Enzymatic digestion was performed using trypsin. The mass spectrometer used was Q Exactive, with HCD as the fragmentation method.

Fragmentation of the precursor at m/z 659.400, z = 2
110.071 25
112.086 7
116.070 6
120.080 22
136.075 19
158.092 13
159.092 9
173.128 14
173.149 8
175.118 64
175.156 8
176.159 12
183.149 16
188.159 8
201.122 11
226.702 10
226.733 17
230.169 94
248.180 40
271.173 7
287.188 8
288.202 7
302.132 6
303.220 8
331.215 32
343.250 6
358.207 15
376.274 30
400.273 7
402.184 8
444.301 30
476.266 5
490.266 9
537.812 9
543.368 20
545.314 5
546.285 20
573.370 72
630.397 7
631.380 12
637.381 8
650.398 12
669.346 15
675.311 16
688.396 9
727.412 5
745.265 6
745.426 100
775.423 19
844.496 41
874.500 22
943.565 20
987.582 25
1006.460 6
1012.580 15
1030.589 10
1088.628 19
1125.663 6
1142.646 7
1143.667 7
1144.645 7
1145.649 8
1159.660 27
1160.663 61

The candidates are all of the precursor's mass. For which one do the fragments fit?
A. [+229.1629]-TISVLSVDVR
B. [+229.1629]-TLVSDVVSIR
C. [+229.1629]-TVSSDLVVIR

B. How many b and y ions does each candidate match? 8 for A, 17 for B and 6 for C.

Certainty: 99%
What each peak is: y1 (175.12), y2 (288.20), y5 (573.37), y5 2+ (287.19), y6 (688.40), y7 (775.42), y8 (874.50), y9 (987.58), b1 (331.22), b2 (444.30), b3 (543.37), b4 (630.40), b5 (745.43), b6 (844.50), b7 (943.57), b8 (1030.59), b9 (1143.67), y1-NH3 (158.09), y2-NH3 (271.17), y3-NH3 (358.21), b5-H2O (727.41), b8-H2O (1012.58), b9-H2O (1125.66), a1 (303.22), p-H2O 2+ (650.40), int SI-CO (173.13), int SI (201.12), int VSD (302.13), imm(R-NH3) (112.09), whole tag (230.17)